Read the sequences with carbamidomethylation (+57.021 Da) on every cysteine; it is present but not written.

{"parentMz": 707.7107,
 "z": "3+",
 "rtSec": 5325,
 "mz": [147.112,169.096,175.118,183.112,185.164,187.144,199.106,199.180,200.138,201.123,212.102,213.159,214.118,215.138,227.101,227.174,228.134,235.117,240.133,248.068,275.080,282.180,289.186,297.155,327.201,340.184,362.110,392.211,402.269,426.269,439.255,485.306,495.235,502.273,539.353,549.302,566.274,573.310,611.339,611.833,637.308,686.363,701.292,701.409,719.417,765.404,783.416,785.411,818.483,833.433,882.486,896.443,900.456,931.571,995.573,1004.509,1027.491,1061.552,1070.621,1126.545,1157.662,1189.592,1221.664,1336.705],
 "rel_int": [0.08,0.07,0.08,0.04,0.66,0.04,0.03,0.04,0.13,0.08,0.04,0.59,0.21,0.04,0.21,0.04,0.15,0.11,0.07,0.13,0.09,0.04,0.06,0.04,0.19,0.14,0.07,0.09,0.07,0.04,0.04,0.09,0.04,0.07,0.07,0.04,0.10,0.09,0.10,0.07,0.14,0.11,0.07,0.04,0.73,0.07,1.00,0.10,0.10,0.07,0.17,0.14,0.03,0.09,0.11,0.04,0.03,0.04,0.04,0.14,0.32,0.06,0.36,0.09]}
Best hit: VLVNLSCNPELVPHM[Oxidation]LAAK (prob. 0.99)
PTMs: oxidation on M15
Chemical formula: C93H157N25O27S2
Share of listed intensity explained: 84%
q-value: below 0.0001
Neutral mass: 2120.110 Da
Marked peaks:
  147.112 y1
  185.164 a2
  199.106 internal-PE-CO
  200.138 y2-H2O
  201.123 y2-NH3
  212.102 internal-NP
  213.159 b2
  214.118 internal-VN
  227.101 internal-PE
  228.134 internal-NL
  235.117 internal-PH
  248.068 internal-SC
  275.080 internal-CN
  289.186 y3
  327.201 internal-LVN
  340.184 internal-PEL
  362.110 internal-SCN
  392.211 y7++
  402.269 y4
  426.269 b4
  439.255 internal-PELV
  485.306 y5-CH4SO
  495.235 internal-PHM[Oxidation]L
  539.353 b5
  549.302 y5
  566.274 internal-PHM[Oxidation]LA
  611.339 y11++
  637.308 internal-PHM[Oxidation]LAA
  686.363 y6
  719.417 y7-CH4SO
  783.416 y7
  818.483 y8-CH4SO
  882.486 y8
  896.443 y16-H2O++
  900.456 b8
  931.571 y9-CH4SO
  995.573 y9
  1126.545 b10
  1157.662 y11-CH4SO
  1221.664 y11

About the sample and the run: Source species: Mytilus edulis. Conditions of this sample: material: digestive gland mitochondria; extract: phosphoprotein enrichment; treatment: hypoxia-reoxygenation (10 min anoxia, 15 min reoxygenation). Peptides were generated by digestion with trypsin. The data come from Q Exactive.